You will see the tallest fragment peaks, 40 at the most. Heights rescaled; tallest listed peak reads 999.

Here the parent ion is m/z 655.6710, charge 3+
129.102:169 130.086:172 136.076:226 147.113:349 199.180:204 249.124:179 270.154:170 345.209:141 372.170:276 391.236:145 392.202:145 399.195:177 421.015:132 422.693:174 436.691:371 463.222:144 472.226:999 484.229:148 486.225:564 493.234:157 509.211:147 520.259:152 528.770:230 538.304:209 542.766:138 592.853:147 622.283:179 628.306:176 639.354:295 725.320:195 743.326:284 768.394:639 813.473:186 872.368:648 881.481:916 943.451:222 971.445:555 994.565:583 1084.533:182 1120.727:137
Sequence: [+42.0106]-ARKDDDEVILETFMIK [0.99]
PTMs: acetylation on the N-terminus | Monoisotopic mass: 1963.9925 Da | Mass error: -0.7 ppm | Bonds covered: 11 of 15 | Source protein: Tyrosine-protein kinase (LOC113508413, A0A7E5X4A6) | Protein's organism: Trichoplusia ni | Precursor neutral mass: 1963.991 Da
Annotation: [(129.102, "y1-H2O"), (130.086, "y1-NH3"), (147.113, "y1"), (249.124, "int. TF"), (270.154, "b2"), (372.170, "b6++"), (391.236, "y3"), (392.202, "int. FMI"), (436.691, "b7++"), (486.225, "b8++"), (538.304, "y4"), (542.766, "b9++"), (628.306, "b5"), (639.354, "y5"), (725.320, "b6-H2O"), (743.326, "b6"), (768.394, "y6"), (872.368, "b7"), (881.481, "y7"), (943.451, "a8"), (971.445, "b8"), (994.565, "y8"), (1084.533, "b9")]

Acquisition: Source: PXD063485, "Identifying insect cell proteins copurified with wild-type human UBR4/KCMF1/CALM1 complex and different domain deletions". Organism of origin: Trichoplusia ni. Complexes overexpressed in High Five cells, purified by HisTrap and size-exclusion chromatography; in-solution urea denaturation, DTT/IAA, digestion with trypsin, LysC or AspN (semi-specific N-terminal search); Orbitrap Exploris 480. The sample: strain: High Five cells; material: purified recombinant human UBR4/KCMF1/CALM1 complex with copurified insect proteins; extract: HisTrap affinity and size-exclusion purification. Digestion was done with trypsin. The instrument in this experiment was Orbitrap Exploris 480; ions were fragmented by HCD.